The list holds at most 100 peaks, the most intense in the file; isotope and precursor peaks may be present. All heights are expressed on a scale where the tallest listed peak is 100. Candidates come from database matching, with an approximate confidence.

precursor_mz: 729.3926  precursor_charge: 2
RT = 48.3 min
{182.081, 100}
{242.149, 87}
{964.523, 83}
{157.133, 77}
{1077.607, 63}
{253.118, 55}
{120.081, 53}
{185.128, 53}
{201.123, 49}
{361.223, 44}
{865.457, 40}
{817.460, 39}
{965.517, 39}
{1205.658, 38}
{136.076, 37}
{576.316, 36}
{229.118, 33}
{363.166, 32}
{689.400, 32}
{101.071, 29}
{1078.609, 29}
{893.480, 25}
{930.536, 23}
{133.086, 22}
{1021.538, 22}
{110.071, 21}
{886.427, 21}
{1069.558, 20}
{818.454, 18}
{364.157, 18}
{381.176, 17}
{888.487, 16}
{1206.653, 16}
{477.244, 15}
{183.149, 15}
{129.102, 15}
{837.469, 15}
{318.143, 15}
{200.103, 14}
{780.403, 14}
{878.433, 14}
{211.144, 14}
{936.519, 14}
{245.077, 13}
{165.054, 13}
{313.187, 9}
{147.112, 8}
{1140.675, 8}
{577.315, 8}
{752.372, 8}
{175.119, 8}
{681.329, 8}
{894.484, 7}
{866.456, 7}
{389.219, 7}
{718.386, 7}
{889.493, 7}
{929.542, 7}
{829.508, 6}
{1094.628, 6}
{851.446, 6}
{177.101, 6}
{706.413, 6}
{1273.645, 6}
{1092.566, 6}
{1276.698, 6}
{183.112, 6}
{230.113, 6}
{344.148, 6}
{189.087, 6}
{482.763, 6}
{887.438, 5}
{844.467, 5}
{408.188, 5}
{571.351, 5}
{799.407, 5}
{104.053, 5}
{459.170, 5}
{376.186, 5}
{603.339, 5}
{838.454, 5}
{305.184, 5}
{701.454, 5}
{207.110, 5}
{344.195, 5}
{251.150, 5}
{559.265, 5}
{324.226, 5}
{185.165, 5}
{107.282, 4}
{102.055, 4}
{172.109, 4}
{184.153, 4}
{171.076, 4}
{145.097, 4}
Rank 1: ALGFPEHLVIQAY, probability 99%
PTMs: none; Molecular formula: C70H104N16O18; Monoisotopic mass: 1456.7715 Da; Error: -0.6 ppm; Bonds covered: 9 of 12; Precursor neutral mass: 1456.771 Da; Peptide ends: one end was not made by the enzyme
Identified fragments:
182.081 y1
242.149 b3
964.523 b9
157.133 a2
1077.607 b10
253.118 y2
120.081 immonium F
185.128 b2
361.223 a4
865.457 b8
1205.658 b11
136.076 immonium Y
576.316 internal-PEHLV
363.166 y3-H2O
689.400 internal-PEHLVI
101.071 immonium Q
1078.609 b10 iso1
110.071 immonium H
1069.558 y9
381.176 y3
1206.653 b11 iso1
477.244 internal-PEHL
200.103 internal-QA
313.187 internal-IQA
577.315 internal-PEHLV iso1
752.372 b7
866.456 b8 iso1
389.219 b4
706.413 y6
1273.645 y11
1276.698 b12
482.763 b9^2
603.339 b11^2
251.150 internal-HL
102.055 immonium E
172.109 internal-QA-CO

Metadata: Taxonomy: Nezara viridula. Conditions of this sample: material: salivary glands; sex and stage: mature female; extract: soluble protein extract, trypsin digest. Protease: trypsin. Data were collected on Q Exactive Plus.